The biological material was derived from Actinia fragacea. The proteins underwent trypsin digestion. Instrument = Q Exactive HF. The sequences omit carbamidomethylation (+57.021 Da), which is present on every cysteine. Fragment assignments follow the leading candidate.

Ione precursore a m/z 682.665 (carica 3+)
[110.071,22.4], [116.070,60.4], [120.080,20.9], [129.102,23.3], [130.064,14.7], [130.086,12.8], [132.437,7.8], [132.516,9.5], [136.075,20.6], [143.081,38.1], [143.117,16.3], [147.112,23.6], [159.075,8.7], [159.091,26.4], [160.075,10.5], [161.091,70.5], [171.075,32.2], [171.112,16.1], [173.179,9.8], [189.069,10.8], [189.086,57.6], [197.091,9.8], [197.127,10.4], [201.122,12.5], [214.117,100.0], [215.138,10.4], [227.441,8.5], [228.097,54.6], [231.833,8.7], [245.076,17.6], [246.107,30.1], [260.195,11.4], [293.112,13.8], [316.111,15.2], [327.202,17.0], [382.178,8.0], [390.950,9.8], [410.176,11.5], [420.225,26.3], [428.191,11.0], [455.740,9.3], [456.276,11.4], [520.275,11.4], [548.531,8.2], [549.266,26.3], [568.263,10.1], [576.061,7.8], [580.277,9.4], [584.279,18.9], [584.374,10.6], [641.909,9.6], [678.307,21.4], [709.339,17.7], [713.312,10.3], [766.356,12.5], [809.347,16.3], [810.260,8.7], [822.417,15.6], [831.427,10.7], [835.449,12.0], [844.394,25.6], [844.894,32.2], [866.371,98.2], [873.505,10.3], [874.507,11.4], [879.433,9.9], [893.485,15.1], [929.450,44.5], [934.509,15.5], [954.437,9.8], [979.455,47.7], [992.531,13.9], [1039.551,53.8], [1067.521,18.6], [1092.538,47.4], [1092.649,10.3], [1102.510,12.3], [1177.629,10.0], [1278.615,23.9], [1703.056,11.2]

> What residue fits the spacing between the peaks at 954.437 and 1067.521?
Here the gap is 113.084, a match for leucine or isoleucine (L/I) with its residue mass of 113.084.

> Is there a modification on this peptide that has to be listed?
No modifications to list.

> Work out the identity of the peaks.
imm(H) 110.071
y1-H2O 129.102
y1-NH3 130.086
int(GL-CO) 143.117
y1 147.112
int(TG) 159.075
imm(W) 159.091
a2 161.091
b2-H2O 171.075
int(GL) 171.112
int(GM) 189.069
b2 189.086
b3-H2O 228.097
b3 246.107
y2 260.195
int(GTNH) 410.176
y3 420.225
y4 549.266
y5 678.307
y6 809.347
y14^2+ 844.394
y14^2+ isotope 844.894
y7 866.371
y16^2+ 929.450
b9 954.437
y8 979.455
b10 1067.521
y9 1092.538
y10 1278.615

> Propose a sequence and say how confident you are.
STGLGTNHWLIGMEECLK, probability 0.99

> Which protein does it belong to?
N-acetyl-D-glucosamine kinase (LOC116301978, A0A6P8IJX4, Actinia tenebrosa), residues 34 to 51.

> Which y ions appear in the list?
y1, y2, y3, y4, y5, y6, y7, y8, y9, y10, y14 and y16.